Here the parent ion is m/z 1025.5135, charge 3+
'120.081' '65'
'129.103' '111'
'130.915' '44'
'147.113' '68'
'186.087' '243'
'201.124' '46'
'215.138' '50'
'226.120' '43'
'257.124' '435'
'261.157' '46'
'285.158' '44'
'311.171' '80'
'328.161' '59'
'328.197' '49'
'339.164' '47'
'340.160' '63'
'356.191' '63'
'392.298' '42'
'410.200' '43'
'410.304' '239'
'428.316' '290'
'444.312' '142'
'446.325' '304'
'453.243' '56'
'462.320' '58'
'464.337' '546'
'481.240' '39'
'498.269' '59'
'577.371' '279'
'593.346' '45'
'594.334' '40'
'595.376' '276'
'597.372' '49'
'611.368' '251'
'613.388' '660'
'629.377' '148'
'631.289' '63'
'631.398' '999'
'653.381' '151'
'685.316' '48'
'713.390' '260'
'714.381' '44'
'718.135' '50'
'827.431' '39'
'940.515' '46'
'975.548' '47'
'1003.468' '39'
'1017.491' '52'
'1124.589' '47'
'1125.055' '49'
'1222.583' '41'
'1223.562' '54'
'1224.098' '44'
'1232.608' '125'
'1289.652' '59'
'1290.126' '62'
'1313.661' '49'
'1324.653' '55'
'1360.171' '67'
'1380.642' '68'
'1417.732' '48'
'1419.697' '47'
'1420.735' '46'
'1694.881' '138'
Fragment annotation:
m/z 147.113: y1 +K
m/z 261.157: y2 +N
m/z 713.390: y6
m/z 1694.881: y15
m/z 1232.608: y22 2+
m/z 1324.653: y24 2+ +AL
m/z 1360.171: y25 2+ +A
m/z 186.087: b2 +AN
m/z 257.124: b3 +A
m/z 356.191: b4 +V
m/z 498.269: b6 +AA
m/z 827.431: b9 +LSE
m/z 940.515: b10 +I
m/z 129.103: y1-H2O
m/z 1224.098: y22-NH3 2+
m/z 339.164: b4-NH3
m/z 410.200: b5-NH3
m/z 481.240: b6-NH3
m/z 593.346: b7-H2O
m/z 594.334: b7-NH3
m/z 328.197: a4
m/z 285.158: int NAV
m/z 340.160: int NPQ
m/z 453.243: int LNPQ
Possible sequences:
1) ANAVAALSEISESHPNSN[Deamidated]LLDLNPQNINK (confidence 40%)
2) ANAVAALSEISESHPN[Deamidated]SNLLDLNPQNINK (confidence 30%)
3) ANAVAALSEISESHPNSNLLDLN[Deamidated]PQNINK (confidence 10%)
Positional isomers that this scan does not fully resolve.
Protein: AP-2 complex subunit beta (AP2B1, P63010); Position in protein: 178-206; Taxon: Homo sapiens; Neutral mass: 3073.519 Da

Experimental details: The sample was sourced from Homo sapiens. The sample: material: liver tissue; method: LC-MS/MS, Q Exactive HF. The data were collected using HCD fragmentation.